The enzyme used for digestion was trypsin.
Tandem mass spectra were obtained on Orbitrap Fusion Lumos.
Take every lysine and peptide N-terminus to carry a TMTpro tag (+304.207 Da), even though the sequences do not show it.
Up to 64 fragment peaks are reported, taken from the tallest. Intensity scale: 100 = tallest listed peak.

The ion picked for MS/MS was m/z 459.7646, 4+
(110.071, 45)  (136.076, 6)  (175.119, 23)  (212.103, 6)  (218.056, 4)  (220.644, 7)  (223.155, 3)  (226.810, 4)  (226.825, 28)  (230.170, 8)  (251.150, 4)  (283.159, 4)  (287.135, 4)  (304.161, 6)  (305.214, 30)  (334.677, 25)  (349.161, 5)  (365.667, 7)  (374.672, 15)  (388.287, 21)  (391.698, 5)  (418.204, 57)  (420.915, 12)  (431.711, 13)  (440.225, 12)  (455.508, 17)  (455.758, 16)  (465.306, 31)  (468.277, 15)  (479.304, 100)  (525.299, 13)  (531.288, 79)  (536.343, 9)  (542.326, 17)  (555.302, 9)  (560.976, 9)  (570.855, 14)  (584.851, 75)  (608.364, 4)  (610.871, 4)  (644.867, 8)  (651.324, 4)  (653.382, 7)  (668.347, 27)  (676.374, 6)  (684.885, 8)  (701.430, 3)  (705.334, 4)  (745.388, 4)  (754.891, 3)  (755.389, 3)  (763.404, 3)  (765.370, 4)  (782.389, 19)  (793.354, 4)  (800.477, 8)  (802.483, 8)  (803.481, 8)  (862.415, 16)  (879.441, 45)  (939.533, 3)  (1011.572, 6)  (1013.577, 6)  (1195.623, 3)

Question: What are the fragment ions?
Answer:
175.12: y1 +R
304.16: y2 +E
418.20: y3 +N
531.29: y4 +L
668.35: y5 +H
334.68: y5++
782.39: y6 +N
391.70: y6++
879.44: y7 +P
440.23: y7++
684.89: y9++ +GK
468.28: b1 +Y
525.30: b2 +G
479.30: b3++ +K
584.85: b5++ +PN
653.38: b6++ +H
287.14: y2-NH3
651.32: y5-NH3
765.37: y6-NH3
862.42: y7-NH3
431.71: y7-NH3++
676.37: y9-NH3++
644.87: b6-NH3++
455.51: parent-NH3++++
212.10: int(PN)
223.16: int(HL-CO)
251.15: int(HL)
349.16: int(PNH)
701.43: int(GKPN)
705.33: int(PNHLNE)
110.07: immonium H
136.08: immonium Y
305.21: whole tag
455.76: parent-NH3++++ 13C

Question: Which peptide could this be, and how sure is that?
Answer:
- YGKPNHLNER - confident, 99%

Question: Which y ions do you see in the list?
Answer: y1, y2, y3, y4, y5, y6, y7 and y9.

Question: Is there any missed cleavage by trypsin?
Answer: The peptide contains none.